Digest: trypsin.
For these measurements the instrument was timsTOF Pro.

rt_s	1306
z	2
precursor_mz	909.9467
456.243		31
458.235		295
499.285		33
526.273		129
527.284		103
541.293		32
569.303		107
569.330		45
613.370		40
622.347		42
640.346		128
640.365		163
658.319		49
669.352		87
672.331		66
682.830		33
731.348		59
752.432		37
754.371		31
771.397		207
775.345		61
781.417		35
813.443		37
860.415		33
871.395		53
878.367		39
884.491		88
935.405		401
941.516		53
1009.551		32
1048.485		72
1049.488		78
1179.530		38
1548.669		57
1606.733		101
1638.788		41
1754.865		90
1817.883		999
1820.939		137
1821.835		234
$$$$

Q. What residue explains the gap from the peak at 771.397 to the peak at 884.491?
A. Gap 113.094: leucine or isoleucine (L/I), residue mass 113.084.

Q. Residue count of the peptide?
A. Residues: 17.

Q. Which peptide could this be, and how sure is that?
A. VLGADALMLGM(+15.99)C(+57.02)LPDAR
P(correct): 99%
Could also be: none close

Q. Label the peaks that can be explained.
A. {"458.235": "y_4", "731.348": "y_6", "935.405": "y_8", "1048.485": "y_9", "1179.530": "y_10", "1606.733": "y_15", "860.415": "y_16(2+)", "456.243": "b_5", "527.284": "b_6", "640.365": "b_7", "771.397": "b_8", "884.491": "b_9", "941.516": "b_10", "622.347": "b_7-H2O", "499.285": "a_6", "1049.488": "y_9 13C"}

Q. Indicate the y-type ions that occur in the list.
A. y4, y6, y8, y9, y10, y15 and y16.